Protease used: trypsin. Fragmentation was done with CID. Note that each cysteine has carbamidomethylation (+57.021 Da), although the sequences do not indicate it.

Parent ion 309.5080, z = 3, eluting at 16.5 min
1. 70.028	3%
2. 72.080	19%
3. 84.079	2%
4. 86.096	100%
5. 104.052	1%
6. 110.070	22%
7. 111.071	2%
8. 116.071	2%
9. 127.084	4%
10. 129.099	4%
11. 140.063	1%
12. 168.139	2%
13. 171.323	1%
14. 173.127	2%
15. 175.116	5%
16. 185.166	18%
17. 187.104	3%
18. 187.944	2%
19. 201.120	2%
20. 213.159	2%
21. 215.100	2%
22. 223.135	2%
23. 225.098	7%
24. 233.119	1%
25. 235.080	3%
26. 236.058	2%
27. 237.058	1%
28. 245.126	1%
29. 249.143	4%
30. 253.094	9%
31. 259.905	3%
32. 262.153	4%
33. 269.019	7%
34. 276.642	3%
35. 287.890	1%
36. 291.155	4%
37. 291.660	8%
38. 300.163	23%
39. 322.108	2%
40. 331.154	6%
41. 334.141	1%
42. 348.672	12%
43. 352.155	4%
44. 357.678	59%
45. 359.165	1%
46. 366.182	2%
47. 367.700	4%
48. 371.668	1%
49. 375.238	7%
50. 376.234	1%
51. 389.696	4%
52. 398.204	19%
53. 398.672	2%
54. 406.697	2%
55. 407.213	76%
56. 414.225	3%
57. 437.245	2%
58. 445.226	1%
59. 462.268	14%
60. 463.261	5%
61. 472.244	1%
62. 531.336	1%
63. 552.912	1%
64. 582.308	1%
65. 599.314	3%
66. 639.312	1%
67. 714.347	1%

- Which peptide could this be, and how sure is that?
  LVDHSLSR (secure, 99%)

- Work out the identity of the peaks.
  72.08 (Imm-V); 86.10 (Imm-L/I); 110.07 (Imm-H); 175.12 (y_1); 185.17 (a_2); 213.16 (b_2); 215.10 (VD internal); 225.10 (HS internal); 245.13 (y_2-NH3); 253.09 (DH internal); 262.15 (y_2); 276.64 (b_5 2+); 300.16 (y_5 2+); 348.67 (y_6-H2O 2+); 357.68 (y_6 2+); 367.70 (b_7-H2O 2+); 375.24 (y_3); 398.20 (y_7-H2O 2+); 407.21 (y_7 2+); 462.27 (y_4); 582.31 (y_5-NH3); 714.35 (y_6)

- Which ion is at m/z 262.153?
  That peak, m/z 262.153, is y_2: the last 2 residues (SR), charge 1+.

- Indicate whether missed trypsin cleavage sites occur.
  No site was missed.

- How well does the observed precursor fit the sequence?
  The computed m/z is 309.5067; the error is therefore +4.4 ppm.